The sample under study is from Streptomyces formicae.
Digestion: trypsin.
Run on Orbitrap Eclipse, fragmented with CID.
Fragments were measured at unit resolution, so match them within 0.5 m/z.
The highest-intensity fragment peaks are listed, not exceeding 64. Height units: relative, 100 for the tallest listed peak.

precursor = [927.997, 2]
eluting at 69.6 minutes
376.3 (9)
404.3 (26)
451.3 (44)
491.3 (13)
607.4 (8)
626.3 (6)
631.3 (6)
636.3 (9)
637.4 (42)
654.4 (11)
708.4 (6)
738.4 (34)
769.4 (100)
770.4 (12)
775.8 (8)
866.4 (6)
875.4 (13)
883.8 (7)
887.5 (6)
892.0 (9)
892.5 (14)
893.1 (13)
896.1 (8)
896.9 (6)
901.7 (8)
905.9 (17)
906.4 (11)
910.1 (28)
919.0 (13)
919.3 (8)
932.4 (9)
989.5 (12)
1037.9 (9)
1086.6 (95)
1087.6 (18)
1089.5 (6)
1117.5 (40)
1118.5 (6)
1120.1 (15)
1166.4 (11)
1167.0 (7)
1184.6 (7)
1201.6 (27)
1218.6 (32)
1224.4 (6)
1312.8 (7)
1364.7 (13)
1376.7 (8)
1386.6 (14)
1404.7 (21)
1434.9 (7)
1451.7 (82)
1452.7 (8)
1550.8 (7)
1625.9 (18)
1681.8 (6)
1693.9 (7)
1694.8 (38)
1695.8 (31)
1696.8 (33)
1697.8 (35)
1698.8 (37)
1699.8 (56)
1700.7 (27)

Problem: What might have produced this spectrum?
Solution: [TMTpro]-VSYDYGQTWK[TMTpro]
Estimated probability: 0.99

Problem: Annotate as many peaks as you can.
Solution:
- a1+, 376.3
- b1+, 404.3
- y1+, 451.3
- b2+, 491.3
- a3+, 626.3
- b3-H2O+, 636.3
- y2+, 637.4
- b3+, 654.4
- y3+, 738.4
- b4+, 769.4
- b4+ 13C, 770.4
- y4+, 866.4
- y5-NH3+, 906.4
- p-H2O++, 919.0
- b5+, 932.4
- b6+, 989.5
- y6+, 1086.6
- y6+ 13C, 1087.6
- a7+, 1089.5
- b7+, 1117.5
- b7+ 13C, 1118.5
- y7-NH3+, 1184.6
- y7+, 1201.6
- b8+, 1218.6
- y8+, 1364.7
- a9+, 1376.7
- b9-H2O+, 1386.6
- b9+, 1404.7
- y9+, 1451.7
- y9+ 13C, 1452.7

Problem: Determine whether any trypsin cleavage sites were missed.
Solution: None were missed.

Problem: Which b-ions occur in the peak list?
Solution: b1, b2, b3, b4, b5, b6, b7, b8 and b9.

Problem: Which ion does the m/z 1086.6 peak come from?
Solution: The ion observed at m/z 1086.6 is y6+. It represents the last 6 residues (YGQTWK), charge 1+.